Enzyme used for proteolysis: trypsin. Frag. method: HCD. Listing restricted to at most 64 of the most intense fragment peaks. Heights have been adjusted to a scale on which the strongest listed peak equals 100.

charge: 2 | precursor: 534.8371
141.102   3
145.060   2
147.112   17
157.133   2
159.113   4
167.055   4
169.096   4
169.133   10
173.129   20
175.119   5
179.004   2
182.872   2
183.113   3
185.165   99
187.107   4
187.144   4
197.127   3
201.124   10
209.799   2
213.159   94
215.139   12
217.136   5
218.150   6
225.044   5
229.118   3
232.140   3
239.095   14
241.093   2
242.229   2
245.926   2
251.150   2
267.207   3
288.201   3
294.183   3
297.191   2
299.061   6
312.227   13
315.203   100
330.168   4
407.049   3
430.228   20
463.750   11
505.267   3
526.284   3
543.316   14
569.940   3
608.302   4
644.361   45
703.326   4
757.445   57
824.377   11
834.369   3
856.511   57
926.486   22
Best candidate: VLVLTIDPAK [very strong, 99%]
Chemical formula: C50H89N11O14
Calculated mass: 1067.6590 Da
Error: +0.6 ppm
Precursor neutral mass: 1067.660 Da
Peak labels:
141.102   3 = int(PA-CO)
145.060   2 = n/a
147.112   17 = y1
157.133   2 = n/a
159.113   4 = n/a
167.055   4 = n/a
169.096   4 = int(PA)
169.133   10 = n/a
173.129   20 = n/a
175.119   5 = n/a
179.004   2 = n/a
182.872   2 = n/a
183.113   3 = n/a
185.165   99 = a2
187.107   4 = n/a
187.144   4 = int(LT-CO)
197.127   3 = int(LT-H2O)
201.124   10 = y2-NH3
209.799   2 = n/a
213.159   94 = b2
215.139   12 = int(LT)
217.136   5 = n/a
218.150   6 = y2
225.044   5 = n/a
229.118   3 = int(ID)
232.140   3 = n/a
239.095   14 = n/a
241.093   2 = n/a
242.229   2 = n/a
245.926   2 = n/a
251.150   2 = n/a
267.207   3 = n/a
288.201   3 = n/a
294.183   3 = n/a
297.191   2 = y3-H2O
299.061   6 = n/a
312.227   13 = b3
315.203   100 = y3
330.168   4 = int(TID)
407.049   3 = n/a
430.228   20 = y4
463.750   11 = n/a
505.267   3 = n/a
526.284   3 = y5-NH3
543.316   14 = y5
569.940   3 = n/a
608.302   4 = n/a
644.361   45 = y6
703.326   4 = n/a
757.445   57 = y7
824.377   11 = n/a
834.369   3 = n/a
856.511   57 = y8
926.486   22 = n/a